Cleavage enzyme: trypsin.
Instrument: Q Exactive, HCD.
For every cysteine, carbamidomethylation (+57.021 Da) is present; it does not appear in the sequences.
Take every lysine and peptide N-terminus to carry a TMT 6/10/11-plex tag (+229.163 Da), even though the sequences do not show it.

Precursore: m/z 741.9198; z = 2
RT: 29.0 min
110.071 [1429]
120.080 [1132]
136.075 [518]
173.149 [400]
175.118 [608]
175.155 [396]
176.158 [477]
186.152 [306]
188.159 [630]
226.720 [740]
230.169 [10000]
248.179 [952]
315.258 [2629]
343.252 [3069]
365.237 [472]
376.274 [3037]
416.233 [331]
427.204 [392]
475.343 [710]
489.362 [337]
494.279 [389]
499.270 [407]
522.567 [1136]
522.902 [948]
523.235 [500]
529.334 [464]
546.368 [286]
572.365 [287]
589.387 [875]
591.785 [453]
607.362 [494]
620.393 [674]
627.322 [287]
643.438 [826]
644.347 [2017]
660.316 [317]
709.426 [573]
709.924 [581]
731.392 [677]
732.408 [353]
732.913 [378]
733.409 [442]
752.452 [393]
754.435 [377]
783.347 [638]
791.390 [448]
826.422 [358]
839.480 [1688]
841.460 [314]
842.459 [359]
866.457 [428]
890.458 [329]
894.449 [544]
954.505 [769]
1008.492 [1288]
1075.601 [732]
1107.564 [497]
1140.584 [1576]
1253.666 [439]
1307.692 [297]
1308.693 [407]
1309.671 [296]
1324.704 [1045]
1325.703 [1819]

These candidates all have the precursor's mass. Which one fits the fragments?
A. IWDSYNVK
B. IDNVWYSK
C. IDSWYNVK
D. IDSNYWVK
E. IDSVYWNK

It's A: IWDSYNVK. Per candidate, the matched b and y ions number 13 for A, 4 for B, 10 for C, 6 for D and 5 for E.

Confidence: high
Peak labels: 376.274 y1; 475.343 y2; 589.387 y3; 752.452 y4; 839.480 y5; 954.505 y6; 1140.584 y7; 343.252 b1; 529.334 b2; 731.392 b4; 894.449 b5; 1008.492 b6; 1107.564 b7; 572.365 y3-NH3; 315.258 a1; 866.457 a5; 732.913 prec-H2O²⁺; 733.409 prec-NH3²⁺; 136.075 imm Y; 230.169 tag ion; 732.408 b4 isotope
Another precursor seems to contribute: YTIFSPLDGQPCADHDR (3+), giving 175.118 y1; 427.204 y3; 494.279 b2; 607.362 b3; 754.435 b4; 841.460 b5